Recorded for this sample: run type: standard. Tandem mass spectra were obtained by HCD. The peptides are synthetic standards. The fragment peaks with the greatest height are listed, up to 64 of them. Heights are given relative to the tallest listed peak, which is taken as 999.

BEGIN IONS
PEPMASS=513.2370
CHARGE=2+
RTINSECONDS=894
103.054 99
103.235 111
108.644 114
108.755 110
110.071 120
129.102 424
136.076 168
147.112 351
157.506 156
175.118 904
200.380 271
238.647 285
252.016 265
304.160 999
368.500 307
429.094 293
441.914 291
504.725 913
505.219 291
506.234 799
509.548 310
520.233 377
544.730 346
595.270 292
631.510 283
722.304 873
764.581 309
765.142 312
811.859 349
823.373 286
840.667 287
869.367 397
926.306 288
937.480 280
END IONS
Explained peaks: y1 at 175.12, y2 at 304.16, parent-NH3++ at 504.73, b4 at 506.23, y4 at 520.23, b6 at 722.30, y7 at 869.37
First choice: RFSDSEER
Estimated confidence: 95%
Runners-up: none found
Precursor error: +2.0 ppm
Matched intensity: 43%
Bonds covered: 4 of 7
Observed mass: 1024.459 Da
Order not shown by the fragments: F2-D4, S5-E6